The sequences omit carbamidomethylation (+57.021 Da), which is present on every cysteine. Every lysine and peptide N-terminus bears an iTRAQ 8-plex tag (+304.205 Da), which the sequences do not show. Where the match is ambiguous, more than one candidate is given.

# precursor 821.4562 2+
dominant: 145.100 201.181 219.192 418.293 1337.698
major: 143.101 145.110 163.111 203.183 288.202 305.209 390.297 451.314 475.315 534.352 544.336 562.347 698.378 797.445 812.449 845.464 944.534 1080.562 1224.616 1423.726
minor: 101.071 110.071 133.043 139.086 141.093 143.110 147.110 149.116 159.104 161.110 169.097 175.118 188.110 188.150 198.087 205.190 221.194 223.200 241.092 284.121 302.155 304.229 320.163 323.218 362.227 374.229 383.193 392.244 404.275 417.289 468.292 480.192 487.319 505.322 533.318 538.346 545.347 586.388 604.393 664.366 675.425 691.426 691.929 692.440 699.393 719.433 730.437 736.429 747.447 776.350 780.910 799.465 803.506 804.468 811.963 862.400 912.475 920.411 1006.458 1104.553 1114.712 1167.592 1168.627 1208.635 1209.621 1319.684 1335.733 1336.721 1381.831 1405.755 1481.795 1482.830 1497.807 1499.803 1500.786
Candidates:
1. LGSPADVCSK (very strong)
Mods: only the fixed ones
Elemental formula: C56[13C]14H120N18[15N]2O22S
Intensity explained: 38%
Protein match: Uroporphyrinogen decarboxylase (C7M84_001662, A0A423TT78)
Protein positions: 117-126
Species: Penaeus vannamei
Measured neutral mass: 1640.898 Da
Order not shown by the fragments: P4-A5
Annotation:
mz,ion
451.314,y1 +K
538.346,y2 +S
698.378,y3 +C
797.445,y4 +V
912.475,y5 +D
1080.562,y7 +PA
1167.592,y8 +S
1224.616,y9 +G
418.293,b1 +L
475.315,b2 +G
562.347,b3 +S
730.437,b5 +PA
845.464,b6 +D
944.534,b7 +V
1104.553,b8 +C
544.336,b3-H2O
390.297,a1
534.352,a3
812.449,parent-H2O(2+)
284.121,internal PAD
383.193,internal PADV
133.043,Imm-C(cam)
305.209,whole tag

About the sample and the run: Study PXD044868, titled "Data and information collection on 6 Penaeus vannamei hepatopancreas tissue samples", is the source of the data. Organism of origin: Penaeus vannamei. The proteins had been digested by trypsin. Instrument: Q Exactive HF.